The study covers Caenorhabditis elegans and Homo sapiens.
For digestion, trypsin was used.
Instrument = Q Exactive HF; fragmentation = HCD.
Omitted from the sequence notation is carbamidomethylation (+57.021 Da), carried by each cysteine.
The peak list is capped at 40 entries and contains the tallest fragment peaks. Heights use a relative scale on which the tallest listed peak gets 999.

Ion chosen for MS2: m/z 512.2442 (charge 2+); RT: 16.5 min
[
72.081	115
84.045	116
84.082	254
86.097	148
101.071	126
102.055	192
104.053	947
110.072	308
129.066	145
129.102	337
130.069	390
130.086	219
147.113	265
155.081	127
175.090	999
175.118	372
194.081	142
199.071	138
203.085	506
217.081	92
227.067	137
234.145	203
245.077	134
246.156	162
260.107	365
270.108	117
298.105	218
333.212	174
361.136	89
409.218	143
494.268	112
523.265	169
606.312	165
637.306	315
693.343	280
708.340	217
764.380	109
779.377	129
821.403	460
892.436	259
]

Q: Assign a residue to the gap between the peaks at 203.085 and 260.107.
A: Gap 57.022: glycine (G), residue mass 57.021.

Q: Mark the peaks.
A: 147.113 is y1 +K, 234.145 is y2 +S, 333.212 is y3 +V, 606.312 is y6 +GSE, 693.343 is y7 +S, 764.380 is y8 +A, 821.403 is y9 +G, 892.436 is y10 +A, 203.085 is b2 +MA, 260.107 is b3 +G, 129.102 is y1-H2O, 130.086 is y1-NH3, 175.090 is a2, 101.071 is internal-AG-CO, 129.066 is internal-AG, 199.071 is internal-SE-H2O, 217.081 is internal-SE, 361.136 is internal-SGSE, 72.081 is imm. V, 84.045 is imm. E-H2O, 84.082 is imm. K-NH3, 102.055 is imm. E, 104.053 is imm. M

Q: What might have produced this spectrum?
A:
* MAGASGSEVSK (99%)